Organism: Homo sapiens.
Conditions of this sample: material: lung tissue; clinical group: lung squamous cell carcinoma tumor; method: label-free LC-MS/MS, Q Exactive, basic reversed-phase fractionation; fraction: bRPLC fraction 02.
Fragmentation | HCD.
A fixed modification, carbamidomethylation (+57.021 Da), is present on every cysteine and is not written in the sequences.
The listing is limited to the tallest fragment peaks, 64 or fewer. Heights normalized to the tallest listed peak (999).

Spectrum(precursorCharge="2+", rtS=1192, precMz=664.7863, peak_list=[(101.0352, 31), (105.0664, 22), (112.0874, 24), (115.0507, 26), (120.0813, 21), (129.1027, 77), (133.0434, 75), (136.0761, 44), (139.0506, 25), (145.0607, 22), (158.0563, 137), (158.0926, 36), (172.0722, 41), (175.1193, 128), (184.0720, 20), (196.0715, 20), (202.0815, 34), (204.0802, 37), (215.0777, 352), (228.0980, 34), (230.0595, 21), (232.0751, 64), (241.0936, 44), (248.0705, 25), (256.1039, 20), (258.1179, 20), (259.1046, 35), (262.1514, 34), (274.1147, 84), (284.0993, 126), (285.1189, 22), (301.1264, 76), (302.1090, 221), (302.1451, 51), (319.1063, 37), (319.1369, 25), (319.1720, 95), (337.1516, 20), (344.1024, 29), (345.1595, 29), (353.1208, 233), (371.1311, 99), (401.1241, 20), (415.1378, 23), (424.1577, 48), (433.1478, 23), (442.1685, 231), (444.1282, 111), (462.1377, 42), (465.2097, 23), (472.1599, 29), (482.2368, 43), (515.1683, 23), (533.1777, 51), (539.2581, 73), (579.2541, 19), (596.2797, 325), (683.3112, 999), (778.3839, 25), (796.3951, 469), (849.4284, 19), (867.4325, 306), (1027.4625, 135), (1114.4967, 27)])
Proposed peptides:
- (+43.01)-GGGSCAISGGYGSR (very high)
PTMs: carbamylation on the N-terminus | Calculated monoisotopic mass: 1327.5575 Da | Precursor error: +0.4 ppm | Residues whose order the peaks leave open: none
Marked peaks:
b1 101.0352
immonium R-17 112.0874
internal GG 115.0507
immonium C(cam) 133.0434
immonium Y 136.0761
internal GS 145.0607
b2 158.0563
y1-17 158.0926
y1 175.1193
internal GGS-18 184.0720
internal GGS 202.0815
internal CA-28 204.0802
b3 215.0777
internal SC-18 230.0595
internal CA 232.0751
internal SC 248.0705
y2 262.1514
a4 274.1147
b4-18 284.0993
b4 302.1090
y3-17 302.1451
internal SCA 319.1063
y3 319.1720
internal CAI 345.1595
b5-18 444.1282
b5 462.1377
y4-17 465.2097
y4 482.2368
b6-18 515.1683
b6 533.1777
y5 539.2581
y6-17 579.2541
y6 596.2797
y7 683.3112
y8-18 778.3839
y8 796.3951
y9-18 849.4284
y9 867.4325
y10 1027.4625
y11 1114.4967